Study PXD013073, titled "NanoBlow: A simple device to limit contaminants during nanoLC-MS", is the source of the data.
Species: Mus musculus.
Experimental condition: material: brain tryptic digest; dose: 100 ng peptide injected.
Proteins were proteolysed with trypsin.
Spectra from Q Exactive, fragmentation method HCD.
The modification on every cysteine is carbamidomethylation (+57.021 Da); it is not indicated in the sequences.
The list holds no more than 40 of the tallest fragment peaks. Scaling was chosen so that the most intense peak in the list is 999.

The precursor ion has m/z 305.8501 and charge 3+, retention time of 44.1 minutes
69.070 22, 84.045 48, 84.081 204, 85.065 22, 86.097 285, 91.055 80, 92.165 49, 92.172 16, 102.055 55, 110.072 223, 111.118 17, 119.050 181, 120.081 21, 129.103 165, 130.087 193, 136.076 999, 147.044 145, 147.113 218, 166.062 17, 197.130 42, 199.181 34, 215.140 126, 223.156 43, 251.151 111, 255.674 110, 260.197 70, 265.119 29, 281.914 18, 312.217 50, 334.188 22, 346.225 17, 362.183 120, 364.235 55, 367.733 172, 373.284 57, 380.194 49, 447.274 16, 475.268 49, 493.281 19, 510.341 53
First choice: YEIHLIK, 0.99
Formula: C44H70N10O11
Calculated monoisotopic mass: 914.5226 Da
Mass error: +6.4 ppm
Matched intensity: 79%
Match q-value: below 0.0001
Precursor neutral mass: 914.528 Da
What each peak is: 84.045 = immonium E-H2O, 84.081 = immonium K-NH3, 86.097 = immonium L/I, 102.055 = immonium E, 110.072 = immonium H, 129.103 = y1-H2O, 130.087 = y1-NH3, 136.076 = immonium Y, 147.113 = y1, 223.156 = internal-IH-CO, 251.151 = internal-IH, 255.674 = y4++, 260.197 = y2, 265.119 = a2, 312.217 = y5++, 362.183 = internal-EIH-H2O, 364.235 = internal-IHL, 367.733 = y6-H2O++, 373.284 = y3, 380.194 = internal-EIH, 493.281 = internal-EIHL, 510.341 = y4